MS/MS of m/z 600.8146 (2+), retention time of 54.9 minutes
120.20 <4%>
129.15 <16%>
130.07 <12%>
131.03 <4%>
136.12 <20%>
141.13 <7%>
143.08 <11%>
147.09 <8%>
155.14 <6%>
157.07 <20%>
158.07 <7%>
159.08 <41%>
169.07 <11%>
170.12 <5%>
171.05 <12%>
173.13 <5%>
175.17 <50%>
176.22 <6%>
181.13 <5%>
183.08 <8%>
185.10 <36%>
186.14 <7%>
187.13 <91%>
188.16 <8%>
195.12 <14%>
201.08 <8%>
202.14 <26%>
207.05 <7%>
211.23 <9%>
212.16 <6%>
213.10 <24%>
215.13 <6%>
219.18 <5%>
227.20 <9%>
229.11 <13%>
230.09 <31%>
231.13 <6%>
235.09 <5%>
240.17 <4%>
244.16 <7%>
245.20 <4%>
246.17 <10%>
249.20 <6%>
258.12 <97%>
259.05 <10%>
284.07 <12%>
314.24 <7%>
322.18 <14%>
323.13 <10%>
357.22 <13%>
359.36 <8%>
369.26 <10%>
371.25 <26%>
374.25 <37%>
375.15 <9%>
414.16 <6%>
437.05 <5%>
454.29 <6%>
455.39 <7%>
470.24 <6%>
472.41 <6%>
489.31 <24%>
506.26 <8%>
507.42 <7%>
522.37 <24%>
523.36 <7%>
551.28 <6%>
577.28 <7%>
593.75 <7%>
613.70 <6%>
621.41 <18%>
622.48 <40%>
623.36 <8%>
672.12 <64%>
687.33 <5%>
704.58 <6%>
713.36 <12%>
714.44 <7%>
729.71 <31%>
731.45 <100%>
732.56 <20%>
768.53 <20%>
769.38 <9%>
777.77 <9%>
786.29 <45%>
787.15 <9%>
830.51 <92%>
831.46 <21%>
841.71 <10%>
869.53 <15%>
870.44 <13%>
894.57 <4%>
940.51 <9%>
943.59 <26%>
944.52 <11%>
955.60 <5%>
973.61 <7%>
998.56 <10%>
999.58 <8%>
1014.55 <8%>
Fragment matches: {"175.17": "y1", "246.17": "y2", "374.25": "y3", "489.31": "y4", "731.45": "y6", "830.51": "y7", "943.59": "y8", "1014.55": "y9", "187.13": "b2", "258.12": "b3", "371.25": "b4", "470.24": "b5", "955.60": "b9", "157.07": "y1-H2O", "169.07": "b2-H2O", "240.17": "b3-H2O", "159.08": "a2", "230.09": "a3", "998.56": "a10", "357.22": "y3-NH3 or y6-H2O^2", "375.15": "y3 iso1", "732.56": "y6 iso1", "831.46": "y7 iso1", "944.52": "y8 iso1"}
Putative IDs: {"DAALVELDQAR": "99%"}
PTMs: none | Chemical formula: C50H85N15O19 | Monoisotopic mass: 1199.6146 Da | Explained intensity: 47% | Bond coverage: 8 of 10

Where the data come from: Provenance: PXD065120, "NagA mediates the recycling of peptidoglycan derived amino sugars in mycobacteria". The sample was taken from Mycolicibacterium smegmatis. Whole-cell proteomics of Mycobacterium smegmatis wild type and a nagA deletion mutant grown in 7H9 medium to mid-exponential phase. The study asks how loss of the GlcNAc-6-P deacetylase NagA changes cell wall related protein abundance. Conditions of this sample: material: whole cells; medium: Middlebrook 7H9; time: mid-exponential phase (OD600 0.8); genotype: wild type. The proteins were cleaved with trypsin. MS used: Orbitrap Fusion. Fragment tolerance: 0.5 m/z.